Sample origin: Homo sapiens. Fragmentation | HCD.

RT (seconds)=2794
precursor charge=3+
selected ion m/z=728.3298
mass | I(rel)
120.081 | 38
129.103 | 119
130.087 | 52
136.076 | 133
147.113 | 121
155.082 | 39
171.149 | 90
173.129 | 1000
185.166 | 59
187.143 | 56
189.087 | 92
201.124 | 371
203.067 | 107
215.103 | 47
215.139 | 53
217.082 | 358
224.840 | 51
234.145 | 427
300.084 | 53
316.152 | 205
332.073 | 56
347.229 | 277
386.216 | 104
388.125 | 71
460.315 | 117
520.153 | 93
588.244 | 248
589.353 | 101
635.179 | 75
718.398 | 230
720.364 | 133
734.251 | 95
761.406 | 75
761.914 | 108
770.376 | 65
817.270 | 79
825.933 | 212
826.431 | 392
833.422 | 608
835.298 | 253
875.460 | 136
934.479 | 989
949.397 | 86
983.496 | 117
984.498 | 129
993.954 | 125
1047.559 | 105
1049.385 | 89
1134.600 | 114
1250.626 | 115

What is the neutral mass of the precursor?
(m/z − 1.00728) × 3 = 2181.968 Da.

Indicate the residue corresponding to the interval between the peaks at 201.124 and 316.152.
Difference 115.028, in line with aspartate (D) (residue mass 115.027).

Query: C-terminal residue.
Lysine, K.

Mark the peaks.
- 147.113: y1 +K
- 234.145: y2 +S
- 347.229: y3 +L
- 460.315: y4 +I
- 589.353: y5 +E
- 718.398: y6 +E
- 833.422: y7 +D
- 934.479: y8 +T
- 1047.559: y9 +L
- 1134.600: y10 +S
- 201.124: b2 +SL
- 316.152: b3 +D
- 835.298: b8
- 1049.385: b10 +VD
- 129.103: y1-H2O
- 130.087: y1-NH3
- 173.129: a2
- 187.143: int LT-CO
- 189.087: int TD-CO
- 203.067: int DS
- 215.103: int DV
- 215.139: int LT
- 217.082: int TD

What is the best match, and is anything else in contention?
{"SLDSN(deam)SDDVDSLTDEEILSK": "99%"}

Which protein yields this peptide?
Synaptotagmin-17 (SYT17, Q9BSW7), residues 163 to 182.

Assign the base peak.
The m/z 173.129 peak is a2, meaning the first 2 residues (SL), charge 1+, minus CO.

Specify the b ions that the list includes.
b2, b3, b8 and b10.

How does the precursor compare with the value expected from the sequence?
Since the calculated m/z is 728.3289, the error works out to +1.2 ppm.